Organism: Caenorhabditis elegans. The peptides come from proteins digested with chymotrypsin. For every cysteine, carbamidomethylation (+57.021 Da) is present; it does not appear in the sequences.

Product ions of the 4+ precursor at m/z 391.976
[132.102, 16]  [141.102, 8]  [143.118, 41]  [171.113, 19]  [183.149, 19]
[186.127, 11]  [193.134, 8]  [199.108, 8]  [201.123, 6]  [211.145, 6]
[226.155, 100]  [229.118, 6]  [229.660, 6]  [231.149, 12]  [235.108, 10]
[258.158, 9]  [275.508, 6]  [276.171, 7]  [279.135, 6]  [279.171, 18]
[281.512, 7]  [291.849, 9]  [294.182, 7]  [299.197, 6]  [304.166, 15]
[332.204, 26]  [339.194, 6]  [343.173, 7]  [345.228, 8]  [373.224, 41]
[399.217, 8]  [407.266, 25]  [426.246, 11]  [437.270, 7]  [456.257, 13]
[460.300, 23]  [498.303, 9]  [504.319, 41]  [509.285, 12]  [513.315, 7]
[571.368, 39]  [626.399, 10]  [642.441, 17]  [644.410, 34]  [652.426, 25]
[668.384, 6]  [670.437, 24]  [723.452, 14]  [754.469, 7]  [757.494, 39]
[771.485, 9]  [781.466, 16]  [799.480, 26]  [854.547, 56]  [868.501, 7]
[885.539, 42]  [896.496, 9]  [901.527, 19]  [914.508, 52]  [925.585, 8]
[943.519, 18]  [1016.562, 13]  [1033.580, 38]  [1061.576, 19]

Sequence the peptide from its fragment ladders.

Given a precursor m/z of 391.976 and a charge of 4+, the neutral mass equals 1563.875 Da.

y ladder (C-terminus first), start = water + proton (19.018):
y1 132.102: +113.084 = L/I
y2 279.171: +147.069 = F
y3 407.266: +128.095 = K
y4 504.319: +97.053 = P
How far from the last y ion to MH+? 1060.56 = residues not identified by this step

b series, N-terminal residue first, counted from a proton (1.007):
b2 258.158: +257.151 = a gap, perhaps E + K, or R + T
b(n) 571.368: +313.210 = residues not identified by this step
b(n) 670.437: +99.069 = V
b(n) 799.480: +129.043 = E
b(n) 914.508: +115.028 = D
b(n) 1061.576: +147.068 = F

So far the sequence reads <gap 257.151><gap 313.210>VEDFPKFL, with masses in place of the unread parts. L = Leu or Ile.

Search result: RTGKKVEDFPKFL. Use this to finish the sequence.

Gap 257.151 -> RT (257.149)
Gap 313.210 -> GKK (313.211)
The whole peptide comes to 1563.877 Da, against 1563.875 measured.

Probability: 0.99
Peak identities: 132.102 (y1); 258.158 (b2); 279.171 (y2); 373.224 (int(FPK)); 407.266 (y3); 426.246 (b4-NH3); 504.319 (y4); 571.368 (b5); 642.441 (a6); 652.426 (b6-H2O); 670.437 (b6); 771.485 (a7); 781.466 (b7-H2O); 799.480 (b7); 896.496 (b8-H2O); 914.508 (b8); 1033.580 (a9); 1061.576 (b9)